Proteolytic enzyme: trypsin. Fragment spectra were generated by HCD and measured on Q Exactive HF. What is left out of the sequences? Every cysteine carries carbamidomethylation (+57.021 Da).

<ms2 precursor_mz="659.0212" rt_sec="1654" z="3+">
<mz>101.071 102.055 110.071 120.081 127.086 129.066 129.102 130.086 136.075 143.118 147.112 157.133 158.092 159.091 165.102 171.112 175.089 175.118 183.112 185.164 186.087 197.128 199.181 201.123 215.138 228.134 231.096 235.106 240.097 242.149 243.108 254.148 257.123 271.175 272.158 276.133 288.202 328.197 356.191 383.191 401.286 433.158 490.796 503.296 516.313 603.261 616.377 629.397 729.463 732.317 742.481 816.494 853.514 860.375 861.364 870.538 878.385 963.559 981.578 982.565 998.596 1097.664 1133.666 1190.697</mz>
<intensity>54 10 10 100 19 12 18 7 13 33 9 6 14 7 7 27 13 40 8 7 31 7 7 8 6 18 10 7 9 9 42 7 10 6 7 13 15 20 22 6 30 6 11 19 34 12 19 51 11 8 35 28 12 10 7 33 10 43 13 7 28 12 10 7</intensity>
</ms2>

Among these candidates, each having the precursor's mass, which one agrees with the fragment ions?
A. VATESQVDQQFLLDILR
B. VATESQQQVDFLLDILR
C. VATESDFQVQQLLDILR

The answer is C. Match counts for b and y ions: 8 for A, 8 for B and 13 for C.

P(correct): 0.99
Marked peaks: 175.118 y1, 288.202 y2, 401.286 y3, 516.313 y4, 629.397 y5, 742.481 y6, 870.538 y7, 998.596 y8, 1097.664 y9, 171.112 b2, 272.158 b3, 603.261 b6, 878.385 b8, 158.092 y1-NH3, 271.175 y2-NH3, 853.514 y7-NH3, 981.578 y8-NH3, 490.796 y8-H2O++, 254.148 b3-H2O, 383.191 b4-H2O, 732.317 b7-H2O, 860.375 b8-H2O, 861.364 b8-NH3, 143.118 a2, 228.134 QV internal, 231.096 TE internal, 242.149 QL internal, 257.123 QQ internal, 276.133 FQ internal, 356.191 QVQ internal, 433.158 TESD internal, 101.071 immonium Q, 102.055 immonium E, 120.081 immonium F